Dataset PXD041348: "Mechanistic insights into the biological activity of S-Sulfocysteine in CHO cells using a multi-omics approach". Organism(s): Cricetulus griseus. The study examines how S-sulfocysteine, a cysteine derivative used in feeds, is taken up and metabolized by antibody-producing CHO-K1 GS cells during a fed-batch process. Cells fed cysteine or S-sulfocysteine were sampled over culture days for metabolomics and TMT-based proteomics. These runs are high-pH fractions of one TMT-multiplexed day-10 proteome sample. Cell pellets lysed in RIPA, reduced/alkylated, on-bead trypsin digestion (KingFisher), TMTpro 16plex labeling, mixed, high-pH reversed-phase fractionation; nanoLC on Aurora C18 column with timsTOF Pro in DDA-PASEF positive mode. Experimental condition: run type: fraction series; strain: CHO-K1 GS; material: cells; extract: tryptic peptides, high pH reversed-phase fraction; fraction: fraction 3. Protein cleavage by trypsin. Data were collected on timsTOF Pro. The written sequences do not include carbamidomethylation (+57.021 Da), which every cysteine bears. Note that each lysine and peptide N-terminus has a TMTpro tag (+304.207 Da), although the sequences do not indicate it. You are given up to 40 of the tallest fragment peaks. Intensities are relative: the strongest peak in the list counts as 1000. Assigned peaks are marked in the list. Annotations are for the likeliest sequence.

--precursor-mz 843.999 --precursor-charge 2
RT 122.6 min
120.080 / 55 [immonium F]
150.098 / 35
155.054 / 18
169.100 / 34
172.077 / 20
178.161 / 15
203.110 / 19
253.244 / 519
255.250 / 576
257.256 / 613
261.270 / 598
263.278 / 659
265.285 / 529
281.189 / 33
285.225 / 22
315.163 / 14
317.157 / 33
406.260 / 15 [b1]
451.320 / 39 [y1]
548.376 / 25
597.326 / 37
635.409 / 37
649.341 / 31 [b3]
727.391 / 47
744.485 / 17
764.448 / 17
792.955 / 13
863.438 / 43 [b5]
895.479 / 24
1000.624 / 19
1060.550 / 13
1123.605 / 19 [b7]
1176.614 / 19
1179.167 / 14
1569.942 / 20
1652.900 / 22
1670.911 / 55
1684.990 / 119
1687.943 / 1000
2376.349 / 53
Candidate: TQDVDLFIK
Confidence: 0.90
PTMs: only the fixed ones
Backbone bonds with an ion: 5 of 8
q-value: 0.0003
Stretches of unproven order: Q2-D3, V4-D5, L6-F7